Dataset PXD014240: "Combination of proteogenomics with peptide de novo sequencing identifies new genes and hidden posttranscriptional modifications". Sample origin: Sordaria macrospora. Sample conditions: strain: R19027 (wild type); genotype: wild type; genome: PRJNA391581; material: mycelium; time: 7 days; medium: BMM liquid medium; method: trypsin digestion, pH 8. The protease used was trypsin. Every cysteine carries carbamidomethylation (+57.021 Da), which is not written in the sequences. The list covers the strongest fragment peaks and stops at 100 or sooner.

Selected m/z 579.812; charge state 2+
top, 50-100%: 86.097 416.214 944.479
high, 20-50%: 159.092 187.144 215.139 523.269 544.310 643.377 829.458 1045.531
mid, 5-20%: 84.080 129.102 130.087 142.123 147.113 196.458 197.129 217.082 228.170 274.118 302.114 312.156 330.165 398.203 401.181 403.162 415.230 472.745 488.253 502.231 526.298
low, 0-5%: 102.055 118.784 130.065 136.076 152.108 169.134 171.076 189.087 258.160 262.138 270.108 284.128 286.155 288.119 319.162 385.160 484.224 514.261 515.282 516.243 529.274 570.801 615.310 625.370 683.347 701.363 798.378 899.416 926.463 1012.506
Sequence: ITDWVKPGDK
Match confidence: firm, 99%
PTMs: none; Elemental formula: C53H83N13O16; Theoretical neutral mass: 1157.6081 Da; Matched intensity: 94%; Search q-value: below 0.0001; From protein: Glutathione S-transferase omega-like 2 (SMACR_01776, A0A8S9A670); Location: 84-93; Protein's organism: Sordaria macrospora; Observed mass: 1157.609 Da; Order taken from the database: none
Peaks accounted for:
* 86.097 = L/I immonium
* 416.214 = y4
* 944.479 = y8
* 187.144 = a2
* 544.310 = y5
* 643.377 = y6
* 829.458 = y7
* 1045.531 = y9
* 523.269 = y9++
* 215.139 = b2
* 159.092 = W immonium
* 302.114 = internal-DW
* 330.165 = b3
* 129.102 = y1-H2O
* 403.162 = internal-TDW
* 312.156 = b3-H2O
* 398.203 = y4-H2O
* 274.118 = internal-DW-CO
* 488.253 = a4
* 147.113 = y1
* 472.745 = y8++
* 415.230 = y7++
* 502.231 = internal-TDWV
* 401.181 = internal-DWV
* 217.082 = internal-TD
* 526.298 = y5-H2O
* 84.080 = K-NH3 immonium
* 228.170 = internal-VK
* 130.087 = y1-NH3
* 197.129 = b2-H2O
* 270.108 = internal-PGD
* 262.138 = y2
* 286.155 = internal-WV
* 516.243 = b4
* 319.162 = y3
* 189.087 = internal-TD-CO
* 926.463 = y8-H2O
* 514.261 = y9-H2O++
* 1012.506 = b9
* 625.370 = y6-H2O
* 615.310 = b5
* 570.801 = parent-H2O++
* 258.160 = internal-WV-CO
* 529.274 = internal-DWVK